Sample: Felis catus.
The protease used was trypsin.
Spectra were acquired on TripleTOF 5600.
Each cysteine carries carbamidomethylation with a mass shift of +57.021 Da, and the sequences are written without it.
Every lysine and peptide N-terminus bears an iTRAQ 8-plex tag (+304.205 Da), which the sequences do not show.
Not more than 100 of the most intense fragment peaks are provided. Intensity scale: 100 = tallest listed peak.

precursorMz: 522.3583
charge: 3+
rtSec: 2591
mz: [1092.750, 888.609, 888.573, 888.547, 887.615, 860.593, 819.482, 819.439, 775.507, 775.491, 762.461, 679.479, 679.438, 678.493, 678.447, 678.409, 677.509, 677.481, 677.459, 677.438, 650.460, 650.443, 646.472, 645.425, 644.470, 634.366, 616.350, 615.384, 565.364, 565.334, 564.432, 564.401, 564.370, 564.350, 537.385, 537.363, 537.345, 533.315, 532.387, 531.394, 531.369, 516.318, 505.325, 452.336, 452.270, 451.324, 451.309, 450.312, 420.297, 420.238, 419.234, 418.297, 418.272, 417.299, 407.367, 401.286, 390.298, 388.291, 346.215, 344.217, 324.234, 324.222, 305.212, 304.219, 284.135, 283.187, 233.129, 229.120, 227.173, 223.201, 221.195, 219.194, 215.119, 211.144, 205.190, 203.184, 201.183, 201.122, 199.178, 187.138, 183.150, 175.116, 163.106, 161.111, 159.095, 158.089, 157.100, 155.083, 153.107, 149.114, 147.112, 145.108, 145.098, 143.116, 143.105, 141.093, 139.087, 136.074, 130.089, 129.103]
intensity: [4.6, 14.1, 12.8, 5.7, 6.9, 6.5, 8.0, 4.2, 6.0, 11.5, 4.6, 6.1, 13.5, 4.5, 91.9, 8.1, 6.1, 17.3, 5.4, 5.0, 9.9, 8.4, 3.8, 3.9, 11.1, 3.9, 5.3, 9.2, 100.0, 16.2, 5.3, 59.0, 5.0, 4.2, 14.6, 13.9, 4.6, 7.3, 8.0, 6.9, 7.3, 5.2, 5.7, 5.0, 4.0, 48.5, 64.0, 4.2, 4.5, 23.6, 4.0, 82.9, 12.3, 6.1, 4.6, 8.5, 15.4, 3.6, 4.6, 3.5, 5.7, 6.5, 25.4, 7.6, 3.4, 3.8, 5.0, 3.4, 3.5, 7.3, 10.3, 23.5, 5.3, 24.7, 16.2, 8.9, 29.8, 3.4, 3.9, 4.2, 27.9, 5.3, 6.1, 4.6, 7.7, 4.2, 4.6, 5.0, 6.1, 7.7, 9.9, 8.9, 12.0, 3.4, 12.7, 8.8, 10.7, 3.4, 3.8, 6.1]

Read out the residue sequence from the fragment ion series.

The neutral mass is 1564.053 Da for the 3+ precursor at m/z 522.3583.

The y series goes from the C-terminus, and its starting value is water plus a proton (19.018):
y1 451.324: +432.306 = K(+304.21)
y2 564.401: +113.077 = L/I
y3 677.481: +113.080 = L/I
y5 887.615: +210.134 = tentatively L/I + P, order unknown
From the end of the y ladder to the whole peptide (MH+): 677.45 = an open gap

b series | from N-terminus | start H+ (1.007):
b1 418.297: +417.290 = L/I with the terminal +304.21
b2 565.364: +147.067 = F
b3 678.447: +113.083 = L/I
b4 775.507: +97.060 = P
b5 888.573: +113.066 = L/I
Taking water and the last b ion from MH+ leaves 658.48 = an open gap

The match is the peptide LFLPLILK. Its calculated mass is 1564.058 Da. The mass differences alone cannot distinguish L from I.

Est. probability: 0.99
Assigned peaks: [(451.324, "y1 +K"), (564.401, "y2 +L"), (677.481, "y3 +I"), (887.615, "y5 +PL"), (418.297, "b1 +L"), (565.364, "b2 +F"), (678.447, "b3 +L"), (775.507, "b4 +P"), (888.573, "b5 +L"), (390.298, "a1"), (537.363, "a2"), (650.460, "a3"), (860.593, "a5"), (305.212, "whole tag")]